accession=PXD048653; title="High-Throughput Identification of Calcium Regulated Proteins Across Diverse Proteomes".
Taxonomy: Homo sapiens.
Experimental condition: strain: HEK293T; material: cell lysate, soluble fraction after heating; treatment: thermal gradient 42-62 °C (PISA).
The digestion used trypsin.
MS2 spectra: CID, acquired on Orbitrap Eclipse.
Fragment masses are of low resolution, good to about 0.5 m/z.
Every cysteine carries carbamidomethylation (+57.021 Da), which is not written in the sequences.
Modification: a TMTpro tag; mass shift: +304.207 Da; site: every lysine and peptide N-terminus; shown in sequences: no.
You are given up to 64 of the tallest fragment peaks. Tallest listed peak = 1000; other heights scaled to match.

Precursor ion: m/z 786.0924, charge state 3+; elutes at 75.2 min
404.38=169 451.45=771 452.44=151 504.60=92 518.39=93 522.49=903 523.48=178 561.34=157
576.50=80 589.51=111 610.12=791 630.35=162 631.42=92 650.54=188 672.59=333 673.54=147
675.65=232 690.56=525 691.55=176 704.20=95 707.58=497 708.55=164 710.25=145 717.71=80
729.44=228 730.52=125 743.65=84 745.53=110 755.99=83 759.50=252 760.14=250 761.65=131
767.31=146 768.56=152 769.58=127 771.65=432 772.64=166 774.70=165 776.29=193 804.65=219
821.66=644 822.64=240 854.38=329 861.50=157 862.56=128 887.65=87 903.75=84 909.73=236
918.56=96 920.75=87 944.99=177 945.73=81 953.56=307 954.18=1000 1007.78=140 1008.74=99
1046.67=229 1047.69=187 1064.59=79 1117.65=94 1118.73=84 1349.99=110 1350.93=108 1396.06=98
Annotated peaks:
- 404.38: b(1)
- 451.45: y(1)
- 452.44: y(1) iso1
- 518.39: b(2)
- 522.49: y(2)
- 523.48: y(2) iso1
- 589.51: b(3)
- 610.12: b(9)++
- 650.54: y(3)
- 672.59: b(4)-H2O
- 675.65: b(10)++
- 690.56: b(4)
- 691.55: b(4) iso1
- 707.58: y(4)
- 708.55: y(4) iso1
- 759.50: b(12)-H2O++
- 761.65: a(5)
- 768.56: b(12)++
- 771.65: b(5)-H2O
- 772.64: b(5)-H2O iso1
- 821.66: y(5)
- 822.64: y(5) iso1
- 854.38: b(14)++
- 920.75: y(6)
- 945.73: a(7)
- 953.56: b(16)++
- 1007.78: y(7)
- 1008.74: y(7) iso1
Putative IDs: {"VNATVPSNMMSVNGQAK": "near certain"}
Modifications: only the fixed ones; Elemental formula: C87[13C]14H172N24[15N]4O31S2; Calculated monoisotopic mass: 2355.2536 Da; Error: +0.8 ppm; Explained intensity: 59%; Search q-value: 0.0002; Residues whose order the peaks leave open: V5-M9